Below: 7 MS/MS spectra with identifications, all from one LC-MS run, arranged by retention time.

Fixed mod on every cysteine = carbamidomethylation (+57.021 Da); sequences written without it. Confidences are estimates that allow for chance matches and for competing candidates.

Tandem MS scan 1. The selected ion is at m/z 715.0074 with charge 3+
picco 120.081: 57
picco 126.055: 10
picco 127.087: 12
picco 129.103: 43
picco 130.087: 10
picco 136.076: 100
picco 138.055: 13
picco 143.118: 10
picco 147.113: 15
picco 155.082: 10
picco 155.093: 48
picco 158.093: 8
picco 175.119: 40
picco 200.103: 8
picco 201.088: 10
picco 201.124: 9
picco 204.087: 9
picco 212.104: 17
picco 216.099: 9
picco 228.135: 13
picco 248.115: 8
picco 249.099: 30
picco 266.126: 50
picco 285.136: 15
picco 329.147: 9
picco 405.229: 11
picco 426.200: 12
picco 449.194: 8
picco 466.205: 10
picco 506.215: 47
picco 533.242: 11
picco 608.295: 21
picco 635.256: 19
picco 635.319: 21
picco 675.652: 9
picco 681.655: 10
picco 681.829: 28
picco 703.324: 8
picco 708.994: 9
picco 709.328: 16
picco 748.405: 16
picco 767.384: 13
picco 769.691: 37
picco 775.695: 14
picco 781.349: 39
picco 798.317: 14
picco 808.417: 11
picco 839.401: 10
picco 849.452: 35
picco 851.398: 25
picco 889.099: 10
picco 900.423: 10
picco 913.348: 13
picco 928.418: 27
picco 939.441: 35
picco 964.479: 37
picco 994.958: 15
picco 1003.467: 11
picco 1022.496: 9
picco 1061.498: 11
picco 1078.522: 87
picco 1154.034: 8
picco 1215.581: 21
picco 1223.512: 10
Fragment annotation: 175.119 [y1 +R] | 405.229 [y3 +VM] | 635.319 [y5 +TE] | 748.405 [y6 +L] | 849.452 [y7 +T] | 964.479 [y8 +D] | 1078.522 [y9 +N] | 1215.581 [y10 +H] | 608.295 [y10++] | 681.829 [y11++ +F] | 839.401 [y14++ +LSD] | 939.441 [y16++ +AE] | 1003.467 [y17++ +Q] | 266.126 [b2 +HQ] | 466.205 [b4 +AE] | 781.349 [b7 +LSD] | 928.418 [b8 +F] | 533.242 [b9++ +H] | 158.093 [y1-NH3] | 1061.498 [y9-NH3] | 994.958 [y17-NH3++] | 248.115 [b2-H2O] | 249.099 [b2-NH3] | 900.423 [a8] | 708.994 [precursor-H2O+++] | 709.328 [precursor-NH3+++] | 200.103 [internal-QA] | 201.088 [internal-AE] | 201.124 [internal-LS] | 285.136 [internal-FH] | 329.147 [internal-QAE] | 120.081 [imm F]
Match: HQAELSDFHNDTLTEVMR, near certain
Explained intensity: 55%
Bonds covered: 12 of 17

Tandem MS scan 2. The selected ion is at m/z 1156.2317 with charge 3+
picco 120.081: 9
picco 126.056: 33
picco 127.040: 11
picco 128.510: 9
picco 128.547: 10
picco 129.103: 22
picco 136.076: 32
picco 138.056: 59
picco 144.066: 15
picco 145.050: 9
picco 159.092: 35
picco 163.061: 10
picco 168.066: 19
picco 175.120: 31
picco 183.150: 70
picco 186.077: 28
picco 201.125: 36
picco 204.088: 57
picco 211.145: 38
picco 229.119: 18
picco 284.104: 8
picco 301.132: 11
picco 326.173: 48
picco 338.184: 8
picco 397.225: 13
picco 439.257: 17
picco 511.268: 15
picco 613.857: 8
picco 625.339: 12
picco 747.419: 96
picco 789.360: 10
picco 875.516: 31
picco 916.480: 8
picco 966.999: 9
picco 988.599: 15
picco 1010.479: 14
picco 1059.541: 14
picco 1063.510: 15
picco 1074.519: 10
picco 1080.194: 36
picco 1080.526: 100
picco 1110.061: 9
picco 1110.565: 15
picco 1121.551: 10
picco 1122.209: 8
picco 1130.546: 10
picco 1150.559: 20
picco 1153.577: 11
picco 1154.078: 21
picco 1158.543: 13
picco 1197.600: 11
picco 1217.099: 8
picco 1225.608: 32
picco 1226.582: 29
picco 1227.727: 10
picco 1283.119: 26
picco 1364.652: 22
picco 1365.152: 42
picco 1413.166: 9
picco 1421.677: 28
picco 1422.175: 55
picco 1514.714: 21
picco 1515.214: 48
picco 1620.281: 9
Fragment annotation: 175.120 [y1 +R] | 338.184 [y2 +Y] | 747.419 [y6] | 875.516 [y7 +K] | 988.599 [y8 +L] | 613.857 [y10++ +TH] | 916.480 [y16++] | 966.999 [y17++ +T] | 1059.541 [y19++ +GQ] | 1110.061 [y20++ +T] | 1153.577 [y21++ +S] | 1225.608 [y23++ +GS] | 1283.119 [y24++ +D] | 1364.652 [y25++ +Y] | 1421.677 [y26++ +N] | 1514.714 [y27++ +W] | 1080.194 [y29+++ +PI] | 229.119 [b2 +DL] | 326.173 [b3 +P] | 439.257 [b4 +I] | 625.339 [b5 +W] | 1217.099 [y23-NH3++] | 1413.166 [y26-NH3++] | 201.125 [a2] | 1150.559 [precursor-NH3+++] | 397.225 [internal-PIW] | 511.268 [internal-PIWN] | 789.360 [internal-PIWNYD] | 136.076 [imm Y] | 159.092 [imm W] | 1080.526 [y29+++ iso1] | 1110.565 [y20++ iso1] | 1154.078 [y21++ iso1] | 1365.152 [y25++ iso1] | 1422.175 [y26++ iso1] | 1515.214 [y27++ iso1]
Match: DLPIWNYDGSSTGQTTSTNSDTHLKPQAIYR, near certain
Explained intensity: 63%
Bonds covered: 18 of 30

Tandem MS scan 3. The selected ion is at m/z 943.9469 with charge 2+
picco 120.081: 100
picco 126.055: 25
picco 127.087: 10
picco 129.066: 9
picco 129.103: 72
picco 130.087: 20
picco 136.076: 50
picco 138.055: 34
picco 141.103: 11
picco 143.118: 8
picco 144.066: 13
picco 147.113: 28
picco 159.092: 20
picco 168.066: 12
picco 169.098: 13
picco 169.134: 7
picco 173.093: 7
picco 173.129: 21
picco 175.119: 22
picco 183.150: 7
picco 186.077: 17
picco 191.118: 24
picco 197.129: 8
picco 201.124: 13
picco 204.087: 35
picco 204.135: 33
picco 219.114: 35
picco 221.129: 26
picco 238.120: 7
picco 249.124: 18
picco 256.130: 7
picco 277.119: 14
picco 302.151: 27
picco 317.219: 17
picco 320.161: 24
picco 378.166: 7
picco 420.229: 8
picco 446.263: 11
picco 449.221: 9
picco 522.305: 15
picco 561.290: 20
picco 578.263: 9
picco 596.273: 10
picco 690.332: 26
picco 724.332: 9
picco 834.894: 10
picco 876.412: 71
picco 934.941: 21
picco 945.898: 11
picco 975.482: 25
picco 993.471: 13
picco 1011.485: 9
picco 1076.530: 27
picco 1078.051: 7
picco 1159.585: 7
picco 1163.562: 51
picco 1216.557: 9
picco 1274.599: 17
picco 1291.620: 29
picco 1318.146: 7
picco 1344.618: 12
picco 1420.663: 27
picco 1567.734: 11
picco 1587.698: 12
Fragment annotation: 147.113 [y1 +K] | 204.135 [y2 +G] | 317.219 [y3 +L] | 446.263 [y4 +E] | 561.290 [y5 +D] | 690.332 [y6 +E] | 876.412 [y7 +W] | 975.482 [y8 +V] | 1076.530 [y9 +T] | 1163.562 [y10 +S] | 1291.620 [y11 +Q] | 1420.663 [y12 +E] | 1567.734 [y13 +F] | 834.894 [y14++ +T] | 219.114 [b2 +FA] | 320.161 [b3 +T] | 596.273 [b5 +FE] | 724.332 [b6 +Q] | 1011.485 [b9 +STV] | 129.103 [y1-H2O] | 130.087 [y1-NH3] | 1274.599 [y11-NH3] | 302.151 [b3-H2O] | 449.221 [b4-H2O] | 578.263 [b5-H2O] | 993.471 [b9-H2O] | 191.118 [a2] | 934.941 [precursor-H2O++] | 173.093 [internal-AT] | 173.129 [internal-TV-CO] | 201.124 [internal-TV] | 221.129 [internal-TF-CO] | 249.124 [internal-TF] | 277.119 [internal-FE] | 378.166 [internal-TFE] | 120.081 [imm F] | 159.092 [imm W]
Match: FATFEQSTVWEDELGK, near certain
Explained intensity: 70%
Bonds covered: 14 of 15
Organism: Bombyx mori

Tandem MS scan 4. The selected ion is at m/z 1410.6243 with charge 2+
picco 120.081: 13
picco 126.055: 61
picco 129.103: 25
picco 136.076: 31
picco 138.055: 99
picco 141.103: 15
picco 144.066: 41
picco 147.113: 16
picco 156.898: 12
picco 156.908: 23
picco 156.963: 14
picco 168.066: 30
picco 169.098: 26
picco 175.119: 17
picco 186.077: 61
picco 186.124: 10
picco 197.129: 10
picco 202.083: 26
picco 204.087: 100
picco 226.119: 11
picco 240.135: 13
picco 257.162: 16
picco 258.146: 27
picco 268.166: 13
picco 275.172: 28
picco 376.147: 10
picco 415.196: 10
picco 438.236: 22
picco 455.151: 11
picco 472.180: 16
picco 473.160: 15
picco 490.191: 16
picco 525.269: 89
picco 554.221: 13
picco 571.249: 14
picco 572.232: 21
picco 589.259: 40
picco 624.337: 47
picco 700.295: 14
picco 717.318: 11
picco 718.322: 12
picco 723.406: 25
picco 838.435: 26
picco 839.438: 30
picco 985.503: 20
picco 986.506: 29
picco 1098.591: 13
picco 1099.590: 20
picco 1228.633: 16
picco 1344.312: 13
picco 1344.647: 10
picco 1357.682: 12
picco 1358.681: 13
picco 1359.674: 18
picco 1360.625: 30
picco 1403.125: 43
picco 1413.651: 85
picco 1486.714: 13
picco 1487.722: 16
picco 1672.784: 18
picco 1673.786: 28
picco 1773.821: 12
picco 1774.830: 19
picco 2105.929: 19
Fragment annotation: 147.113 [y1 +K] | 275.172 [y2 +Q] | 438.236 [y3 +Y] | 525.269 [y4 +S] | 624.337 [y5 +V] | 723.406 [y6 +V] | 838.435 [y7 +D] | 985.503 [y8 +F] | 1098.591 [y9 +L] | 376.147 [b4] | 490.191 [b5 +N] | 589.259 [b6 +V] | 717.318 [b7 +Q] | 129.103 [y1-H2O] | 257.162 [y2-H2O] | 258.146 [y2-NH3] | 472.180 [b5-H2O] | 473.160 [b5-NH3] | 571.249 [b6-H2O] | 572.232 [b6-NH3] | 700.295 [b7-NH3] | 415.196 [internal-NSNV] | 120.081 [imm F] | 136.076 [imm Y]
Match: SSNSNVQSDETGEEEELFDVVSYQK, near certain
Explained intensity: 35%
Bonds covered: 13 of 24

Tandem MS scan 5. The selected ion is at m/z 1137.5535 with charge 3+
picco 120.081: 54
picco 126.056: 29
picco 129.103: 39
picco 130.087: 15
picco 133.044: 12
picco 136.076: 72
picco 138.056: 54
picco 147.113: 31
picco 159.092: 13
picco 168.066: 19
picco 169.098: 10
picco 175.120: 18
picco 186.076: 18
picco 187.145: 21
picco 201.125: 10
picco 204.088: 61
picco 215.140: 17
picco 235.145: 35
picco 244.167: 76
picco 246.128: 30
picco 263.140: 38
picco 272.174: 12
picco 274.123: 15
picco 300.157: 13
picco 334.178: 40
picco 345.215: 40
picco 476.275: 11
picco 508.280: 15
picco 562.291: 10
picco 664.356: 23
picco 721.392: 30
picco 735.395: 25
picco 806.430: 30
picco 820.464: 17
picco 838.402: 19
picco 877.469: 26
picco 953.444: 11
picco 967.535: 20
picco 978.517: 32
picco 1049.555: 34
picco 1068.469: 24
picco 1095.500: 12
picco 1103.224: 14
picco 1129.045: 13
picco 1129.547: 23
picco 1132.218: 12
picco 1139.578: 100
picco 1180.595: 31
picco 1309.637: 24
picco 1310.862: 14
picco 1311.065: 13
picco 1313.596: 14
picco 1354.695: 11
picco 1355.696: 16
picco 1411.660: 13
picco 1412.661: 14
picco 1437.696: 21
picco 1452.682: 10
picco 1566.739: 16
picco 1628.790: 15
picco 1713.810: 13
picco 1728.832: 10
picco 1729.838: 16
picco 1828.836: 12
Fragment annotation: 147.113 [y1 +K] | 244.167 [y2 +P] | 345.215 [y3 +T] | 508.280 [y4 +Y] | 721.392 [y6 +NV] | 820.464 [y7 +V] | 967.535 [y8 +F] | 1354.695 [y11 +NCL] | 1728.832 [y15] | 215.140 [b2 +TL] | 953.444 [b8] | 1068.469 [b9 +D] | 1411.660 [b12 +PFV] | 129.103 [y1-H2O] | 130.087 [y1-NH3] | 246.128 [y4-NH3++] | 187.145 [a2] | 120.081 [imm F] | 133.044 [imm C(cam)] | 136.076 [imm Y] | 1355.696 [y11 iso1] | 1412.661 [b12 iso1] | 1729.838 [y15 iso1]
Match: TLSSCLQYDPFVGTITGSENCLFVNVYTPK, very likely
Explained intensity: 39%
Bonds covered: 13 of 29
Organism: Bombyx mori

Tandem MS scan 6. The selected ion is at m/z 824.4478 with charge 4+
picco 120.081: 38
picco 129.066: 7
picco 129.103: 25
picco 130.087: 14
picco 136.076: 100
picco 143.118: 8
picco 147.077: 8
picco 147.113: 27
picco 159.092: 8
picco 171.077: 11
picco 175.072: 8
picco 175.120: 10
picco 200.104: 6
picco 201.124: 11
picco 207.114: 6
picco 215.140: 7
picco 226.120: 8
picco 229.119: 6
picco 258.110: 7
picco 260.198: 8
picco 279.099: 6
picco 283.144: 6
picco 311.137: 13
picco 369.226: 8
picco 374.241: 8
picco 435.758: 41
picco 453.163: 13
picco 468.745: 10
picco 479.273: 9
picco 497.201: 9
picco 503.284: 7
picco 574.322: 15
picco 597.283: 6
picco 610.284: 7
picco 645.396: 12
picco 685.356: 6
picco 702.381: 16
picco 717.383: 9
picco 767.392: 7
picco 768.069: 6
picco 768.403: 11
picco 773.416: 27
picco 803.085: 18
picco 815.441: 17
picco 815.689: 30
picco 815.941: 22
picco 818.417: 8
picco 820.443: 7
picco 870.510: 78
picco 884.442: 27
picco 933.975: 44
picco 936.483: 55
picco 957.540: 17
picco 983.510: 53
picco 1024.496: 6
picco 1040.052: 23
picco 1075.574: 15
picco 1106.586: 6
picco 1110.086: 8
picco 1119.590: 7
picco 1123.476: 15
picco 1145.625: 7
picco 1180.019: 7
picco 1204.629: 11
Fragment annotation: 147.113 [y1 +K] | 260.198 [y2 +I] | 645.396 [y6] | 870.510 [y8 +PQ] | 435.758 [y8++] | 957.540 [y9 +S] | 479.273 [y9++] | 1145.625 [y11 +ST] | 820.443 [y23+++] | 311.137 [b3 +[Gln->pyro-Glu]-QAQ] | 497.201 [b5 +GE] | 610.284 [b6 +L] | 884.442 [b16++] | 933.975 [b17++ +V] | 983.510 [b18++ +V] | 1040.052 [b19++ +L] | 1075.574 [b20++ +A] | 717.383 [b20+++] | 129.103 [y1-H2O] | 130.087 [y1-NH3] | 1110.086 [b21-H2O++] | 283.144 [a3] | 200.104 [internal-AQ] | 201.124 [internal-TV] | 226.120 [internal-PQ] | 229.119 [internal-EV]
Match: [Gln->pyro-Glu]-QAQGELLLEHLQHTGEVVLASTSPQGQTVIK, very likely
Explained intensity: 46%
Bonds covered: 14 of 30

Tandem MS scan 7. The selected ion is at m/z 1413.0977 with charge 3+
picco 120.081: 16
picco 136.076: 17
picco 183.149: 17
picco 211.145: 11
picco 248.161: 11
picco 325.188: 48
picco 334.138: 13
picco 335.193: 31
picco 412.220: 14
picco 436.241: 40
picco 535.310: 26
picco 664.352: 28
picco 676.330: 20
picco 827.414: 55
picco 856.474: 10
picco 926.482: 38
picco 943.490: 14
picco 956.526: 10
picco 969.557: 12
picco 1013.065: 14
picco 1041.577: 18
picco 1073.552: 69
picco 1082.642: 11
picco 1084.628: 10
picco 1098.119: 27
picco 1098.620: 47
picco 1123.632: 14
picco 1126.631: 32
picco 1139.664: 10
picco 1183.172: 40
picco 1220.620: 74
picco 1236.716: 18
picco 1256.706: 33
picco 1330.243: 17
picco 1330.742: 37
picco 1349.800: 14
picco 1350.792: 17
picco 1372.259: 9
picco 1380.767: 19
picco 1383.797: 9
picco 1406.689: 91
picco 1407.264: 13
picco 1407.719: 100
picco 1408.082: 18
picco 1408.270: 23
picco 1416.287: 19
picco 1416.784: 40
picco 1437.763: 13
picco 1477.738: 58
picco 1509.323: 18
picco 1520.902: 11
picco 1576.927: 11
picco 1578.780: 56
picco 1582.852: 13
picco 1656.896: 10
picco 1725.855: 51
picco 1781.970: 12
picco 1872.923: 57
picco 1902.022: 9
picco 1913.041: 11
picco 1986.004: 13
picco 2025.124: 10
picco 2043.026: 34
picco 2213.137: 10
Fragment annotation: 248.161 [y2 +TK] | 335.193 [y3 +S] | 436.241 [y4 +T] | 535.310 [y5 +V] | 664.352 [y6 +E] | 827.414 [y7 +Y] | 926.482 [y8 +V] | 1073.552 [y9 +F] | 1220.620 [y10 +F] | 1406.689 [y11 +W] | 1477.738 [y12 +A] | 1578.780 [y13 +T] | 1725.855 [y14 +F] | 1872.923 [y15 +F] | 1986.004 [y16 +I] | 2043.026 [y17 +G] | 2213.137 [y19 +GI] | 676.330 [b6] | 943.490 [b9 +PAV] | 1437.763 [b13] | 956.526 [b17++] | 2025.124 [b18 +L] | 1013.065 [b18++] | 1041.577 [b19++ +G] | 1098.119 [b20++ +I] | 1126.631 [b21++ +G] | 1183.172 [b22++ +I] | 1256.706 [b23++ +F] | 1330.243 [b24++ +F] | 1380.767 [b25++ +T] | 1416.287 [b26++ +A] | 1509.323 [b27++ +W] | 1582.852 [b28++ +F] | 334.138 [b3-H2O] | 1372.259 [b25-NH3++] | 183.149 [internal-PI-CO] | 211.145 [internal-PI] | 325.188 [internal-PIN] | 412.220 [internal-SPIN] | 120.081 [imm F] | 136.076 [imm Y] | 1098.620 [b20++ iso1] | 1330.742 [b24++ iso1] | 1416.784 [b26++ iso1]
Match: YTSPINPAVFPHLTFLLLGIGIFFTAWFFVYEVTSTK, near certain
Explained intensity: 80%
Bonds covered: 22 of 36
Organism: Bombyx mori

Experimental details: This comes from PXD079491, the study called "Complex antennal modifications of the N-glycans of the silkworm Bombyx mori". Origin (species): Bombyx mori. The sample was digested using trypsin. Note that the data were acquired on Q Exactive HF with HCD fragmentation.